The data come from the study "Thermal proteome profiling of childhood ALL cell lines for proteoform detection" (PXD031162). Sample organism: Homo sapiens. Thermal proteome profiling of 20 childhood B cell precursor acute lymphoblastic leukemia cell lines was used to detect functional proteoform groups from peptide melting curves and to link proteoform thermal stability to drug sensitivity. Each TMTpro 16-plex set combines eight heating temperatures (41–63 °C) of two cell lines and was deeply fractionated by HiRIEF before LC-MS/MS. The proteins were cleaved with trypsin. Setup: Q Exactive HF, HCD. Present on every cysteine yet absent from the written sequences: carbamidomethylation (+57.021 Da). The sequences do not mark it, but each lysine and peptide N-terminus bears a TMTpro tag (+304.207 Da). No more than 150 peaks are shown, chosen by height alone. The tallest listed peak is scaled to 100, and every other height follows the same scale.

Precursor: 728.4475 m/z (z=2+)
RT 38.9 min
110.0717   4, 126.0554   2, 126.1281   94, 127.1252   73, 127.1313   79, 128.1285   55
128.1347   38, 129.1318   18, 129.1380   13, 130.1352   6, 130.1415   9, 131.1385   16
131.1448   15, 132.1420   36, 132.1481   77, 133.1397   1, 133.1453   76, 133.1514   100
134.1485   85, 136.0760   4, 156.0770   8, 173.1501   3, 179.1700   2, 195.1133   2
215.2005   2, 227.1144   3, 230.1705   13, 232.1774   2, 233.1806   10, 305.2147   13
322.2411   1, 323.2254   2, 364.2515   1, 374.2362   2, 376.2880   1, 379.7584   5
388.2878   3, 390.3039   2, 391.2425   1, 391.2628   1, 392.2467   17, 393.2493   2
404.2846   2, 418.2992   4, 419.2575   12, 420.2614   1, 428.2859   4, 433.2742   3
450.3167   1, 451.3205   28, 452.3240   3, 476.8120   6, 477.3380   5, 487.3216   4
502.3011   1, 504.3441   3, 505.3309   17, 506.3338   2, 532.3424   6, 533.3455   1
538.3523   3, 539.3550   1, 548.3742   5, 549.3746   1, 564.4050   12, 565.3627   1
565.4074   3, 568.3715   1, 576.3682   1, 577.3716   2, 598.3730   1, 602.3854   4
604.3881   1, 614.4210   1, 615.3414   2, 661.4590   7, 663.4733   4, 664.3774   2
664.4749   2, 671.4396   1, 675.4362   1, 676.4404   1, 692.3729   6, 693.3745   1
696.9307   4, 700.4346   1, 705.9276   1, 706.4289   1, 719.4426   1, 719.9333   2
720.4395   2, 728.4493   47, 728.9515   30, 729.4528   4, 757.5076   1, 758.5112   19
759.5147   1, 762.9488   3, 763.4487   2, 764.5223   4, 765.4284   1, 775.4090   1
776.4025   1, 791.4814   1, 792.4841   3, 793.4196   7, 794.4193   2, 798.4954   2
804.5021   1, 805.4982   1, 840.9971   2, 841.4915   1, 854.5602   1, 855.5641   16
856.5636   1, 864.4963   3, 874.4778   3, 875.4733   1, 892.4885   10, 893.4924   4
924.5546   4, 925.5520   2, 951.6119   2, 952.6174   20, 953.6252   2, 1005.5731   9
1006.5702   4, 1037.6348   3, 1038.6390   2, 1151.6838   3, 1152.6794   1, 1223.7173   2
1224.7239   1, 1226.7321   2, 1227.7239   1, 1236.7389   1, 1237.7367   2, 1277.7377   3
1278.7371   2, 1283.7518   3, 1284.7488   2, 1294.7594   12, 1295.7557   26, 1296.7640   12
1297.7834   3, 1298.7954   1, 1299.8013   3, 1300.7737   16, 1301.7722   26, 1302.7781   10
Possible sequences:
1. NLCTVLK (0.99)
Mods: only the fixed ones | Monoisotopic mass: 1454.8776 Da | Precursor mass error: +1.9 ppm | Bonds covered: 6 of 6 | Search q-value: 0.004 | Protein match: Switch-associated protein 70 (SWAP70, Q9UH65) | Taxon: Homo sapiens | Specificity: one end was not made by the enzyme
Explained peaks: 126.1281 is reporter ion | 127.1252 is reporter ion | 127.1313 is reporter ion | 128.1285 is reporter ion | 128.1347 is reporter ion | 129.1318 is reporter ion | 129.1380 is reporter ion | 130.1352 is reporter ion | 130.1415 is reporter ion | 131.1385 is reporter ion | 131.1448 is reporter ion | 132.1420 is reporter ion | 132.1481 is reporter ion | 133.1397 is reporter ion | 133.1453 is reporter ion | 133.1514 is reporter ion | 134.1485 is reporter ion | 305.2147 is tag ion | 391.2628 is a1 | 419.2575 is b1 | 420.2614 is b1 M+1 | 451.3205 is y1 | 452.3240 is y1 M+1 | 504.3441 is a2 | 532.3424 is b2 | 533.3455 is b2 M+1 | 564.4050 is y2 | 565.4074 is y2 M+1 | 663.4733 is y3 | 664.3774 is a3 | 664.4749 is y3 M+1 | 692.3729 is b3 | 693.3745 is b3 M+1 | 719.4426 is precursor-H2O²⁺ | 719.9333 is precursor-NH3²⁺ | 720.4395 is precursor-NH3²⁺ M+1 | 728.4493 is precursor²⁺ | 728.9515 is precursor²⁺ M+1 | 729.4528 is precursor²⁺ M+2 | 764.5223 is y4 | 765.4284 is a4 | 775.4090 is b4-H2O | 793.4196 is b4 | 794.4193 is b4 M+1 | 864.4963 is a5 | 874.4778 is b5-H2O | 875.4733 is b5-H2O M+1 | 892.4885 is b5 | 893.4924 is b5 M+1 | 924.5546 is y5 | 925.5520 is y5 M+1 | 1005.5731 is b6 | 1006.5702 is b6 M+1 | 1037.6348 is y6 | 1038.6390 is y6 M+1